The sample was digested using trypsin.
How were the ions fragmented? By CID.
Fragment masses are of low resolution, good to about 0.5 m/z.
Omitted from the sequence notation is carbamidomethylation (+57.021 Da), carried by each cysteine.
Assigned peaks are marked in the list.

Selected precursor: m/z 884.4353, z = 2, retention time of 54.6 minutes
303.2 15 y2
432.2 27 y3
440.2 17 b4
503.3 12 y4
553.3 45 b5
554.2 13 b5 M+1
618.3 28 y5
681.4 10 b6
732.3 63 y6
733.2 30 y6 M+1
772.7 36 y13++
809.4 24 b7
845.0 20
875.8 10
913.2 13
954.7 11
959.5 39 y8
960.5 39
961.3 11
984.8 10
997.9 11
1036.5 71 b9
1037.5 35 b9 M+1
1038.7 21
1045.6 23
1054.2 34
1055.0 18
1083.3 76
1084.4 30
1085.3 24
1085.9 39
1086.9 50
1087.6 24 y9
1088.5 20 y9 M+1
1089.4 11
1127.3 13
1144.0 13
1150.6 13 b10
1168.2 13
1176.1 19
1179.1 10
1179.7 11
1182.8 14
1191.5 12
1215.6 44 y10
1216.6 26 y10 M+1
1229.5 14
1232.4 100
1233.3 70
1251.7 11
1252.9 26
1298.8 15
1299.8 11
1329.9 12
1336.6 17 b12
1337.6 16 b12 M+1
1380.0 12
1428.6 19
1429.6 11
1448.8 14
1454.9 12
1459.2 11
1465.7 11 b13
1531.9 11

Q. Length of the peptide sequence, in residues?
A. Residue count: 15.

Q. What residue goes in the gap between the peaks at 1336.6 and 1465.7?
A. With a residue mass of 129.0, glutamate (E) matches the gap of 129.1.

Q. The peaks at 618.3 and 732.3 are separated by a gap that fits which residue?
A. The gap comes to 114.0. The residue that fits is asparagine (N), residue mass 114.0.

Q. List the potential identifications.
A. {"(-17.03)-QISQIQQNINDAEQR": "very high, 99%"}

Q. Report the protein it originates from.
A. Keratin, type II cytoskeletal 1 (Krt1, P04104), residues 426 to 440.

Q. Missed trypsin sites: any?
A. None were missed.

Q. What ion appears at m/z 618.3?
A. You are looking at y5 at m/z 618.3, which corresponds to the last 5 residues (DAEQR), charge 1+.